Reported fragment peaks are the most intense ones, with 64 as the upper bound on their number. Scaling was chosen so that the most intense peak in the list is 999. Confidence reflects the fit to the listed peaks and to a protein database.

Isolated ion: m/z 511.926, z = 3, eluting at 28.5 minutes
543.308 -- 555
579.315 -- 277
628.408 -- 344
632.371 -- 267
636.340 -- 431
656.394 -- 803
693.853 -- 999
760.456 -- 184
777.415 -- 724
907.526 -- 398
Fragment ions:
| m/z | ion |
|---|---|
| 579.32 | y9²⁺ |
| 632.37 | y5 |
| 636.34 | y10²⁺ |
| 693.85 | y11²⁺ |
| 760.46 | y6 |
| 907.53 | y7 |
First choice: FDNSYFKDIKEK [secure]
Monoisotopic mass: 1532.7511 Da; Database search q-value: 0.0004; Precursor neutral mass: 1532.756 Da; Residues whose order the peaks leave open: S4-Y5, D8-K12

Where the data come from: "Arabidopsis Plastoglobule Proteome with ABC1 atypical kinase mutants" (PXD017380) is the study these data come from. Sample: Arabidopsis thaliana. Thylakoids pelleted from leaf homogenate; plastoglobules released by sonication and floated on sucrose, lyophilized; SDS-PAGE, lanes cut into 7 or 9 slices, in-gel trypsin digestion; label-free nano-LC-MS/MS on Q Exactive. Sample details: strain: Col-0; time: 2.5 weeks growth; medium: soil, 16 hour photoperiod. Protein digestion was performed with trypsin. Spectra from Q Exactive.